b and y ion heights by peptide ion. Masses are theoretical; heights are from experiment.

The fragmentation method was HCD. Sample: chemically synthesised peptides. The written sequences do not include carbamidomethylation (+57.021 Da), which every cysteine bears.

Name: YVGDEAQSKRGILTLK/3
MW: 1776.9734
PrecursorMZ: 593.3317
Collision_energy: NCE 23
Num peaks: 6
263.139 18 b2
607.883 2 y11^2
672.404 4 y12^2
729.917 2 y13^2
758.428 100 y14^2
807.962 8 y15^2

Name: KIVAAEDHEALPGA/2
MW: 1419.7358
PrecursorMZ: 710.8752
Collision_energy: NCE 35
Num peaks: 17
147.076 1 y2
242.186 5 b2
244.129 100 y3
341.255 3 b3
357.213 4 y4
412.292 2 b4
432.732 7 b8^2
497.254 21 b9^2
532.772 21 b10^2
589.314 3 b11^2
612.372 2 b6
727.398 5 b7
809.379 2 y8
864.457 4 b8
993.500 6 b9
1064.537 12 b10
1177.621 15 b11

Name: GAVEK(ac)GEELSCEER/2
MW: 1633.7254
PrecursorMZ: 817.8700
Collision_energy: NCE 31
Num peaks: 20
129.066 2 b2
175.119 7 y1
228.134 18 b3
304.162 8 y2
357.177 12 b4
433.204 4 y3
527.282 7 b5
584.304 2 b6
593.235 10 y4
639.785 7 y10^2
680.267 32 y5
704.306 1 y11^2
713.346 2 b7
793.351 21 y6
842.389 2 b8
922.393 24 y7
1051.436 15 y8
1108.458 100 y9
1278.563 31 y10
1407.606 16 y11

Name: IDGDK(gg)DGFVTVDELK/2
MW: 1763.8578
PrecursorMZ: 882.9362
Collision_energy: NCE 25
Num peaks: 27
147.113 16 y1
229.118 7 b2
260.197 19 y2
389.239 14 y3
401.167 11 b4
504.266 46 y4
603.335 19 y5
643.305 25 b5
682.856 27 y11^2
704.383 80 y6
740.370 18 y12^2
753.341 4 b13^2
758.332 34 b6
768.881 100 y13^2
803.451 40 y7
815.353 7 b7
826.394 84 y14^2
950.519 17 y8
962.421 19 b8
1007.541 67 y9
1061.490 31 b9
1122.568 71 y10
1162.537 9 b10
1261.606 11 b11
1364.706 14 y11
1505.675 10 b13
1618.760 5 b14